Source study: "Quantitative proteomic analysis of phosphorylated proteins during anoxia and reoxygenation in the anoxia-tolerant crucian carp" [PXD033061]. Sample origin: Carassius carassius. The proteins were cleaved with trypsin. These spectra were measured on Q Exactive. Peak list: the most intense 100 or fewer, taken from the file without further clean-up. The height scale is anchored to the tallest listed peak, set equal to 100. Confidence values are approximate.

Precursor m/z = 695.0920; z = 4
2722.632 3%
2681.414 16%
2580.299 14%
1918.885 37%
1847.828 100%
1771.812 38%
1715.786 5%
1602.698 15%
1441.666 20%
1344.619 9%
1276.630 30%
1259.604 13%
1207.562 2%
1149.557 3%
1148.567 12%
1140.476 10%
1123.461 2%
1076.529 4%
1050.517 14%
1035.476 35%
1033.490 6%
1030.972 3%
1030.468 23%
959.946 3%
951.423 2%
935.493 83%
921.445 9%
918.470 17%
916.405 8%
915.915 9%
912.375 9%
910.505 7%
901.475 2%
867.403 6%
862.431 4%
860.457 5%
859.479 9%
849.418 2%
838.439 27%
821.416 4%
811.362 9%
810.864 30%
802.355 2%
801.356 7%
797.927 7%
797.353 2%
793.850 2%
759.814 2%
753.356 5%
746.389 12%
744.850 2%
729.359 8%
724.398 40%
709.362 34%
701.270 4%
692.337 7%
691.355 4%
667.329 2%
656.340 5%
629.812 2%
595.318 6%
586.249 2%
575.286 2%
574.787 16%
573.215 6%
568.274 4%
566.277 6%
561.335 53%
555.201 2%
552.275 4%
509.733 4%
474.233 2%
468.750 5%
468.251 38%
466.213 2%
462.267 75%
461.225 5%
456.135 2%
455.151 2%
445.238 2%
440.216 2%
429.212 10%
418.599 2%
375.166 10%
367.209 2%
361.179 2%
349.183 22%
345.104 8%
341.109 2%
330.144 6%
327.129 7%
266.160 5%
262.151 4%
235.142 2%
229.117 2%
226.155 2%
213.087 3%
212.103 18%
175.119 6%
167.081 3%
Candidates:
1) KFIQDNIFGIC(cam)PHMTDDNKDQLK, fairly high
Modified residues: carbamidomethylation on C11 | Precursor error: +2.7 ppm | Intensity explained: 15%
Matched peaks:
| m/z | ion |
|---|---|
| 1771.812 | y15 |
| 1918.885 | y16 |
| 1441.666 | y12 |
| 1259.604 | b21 2+ |
| 746.389 | b6 |
| 859.479 | b7 |
| 1344.619 | y11 |
| 729.359 | b6-NH3 |
| 801.356 | y13 2+ |
| 860.457 | y7 |
| 1076.529 | y9 |
| 959.946 | y16 2+ |
| 1207.562 | y10 |
| 797.353 | b20 3+ |
| 951.423 | y16-NH3 2+ |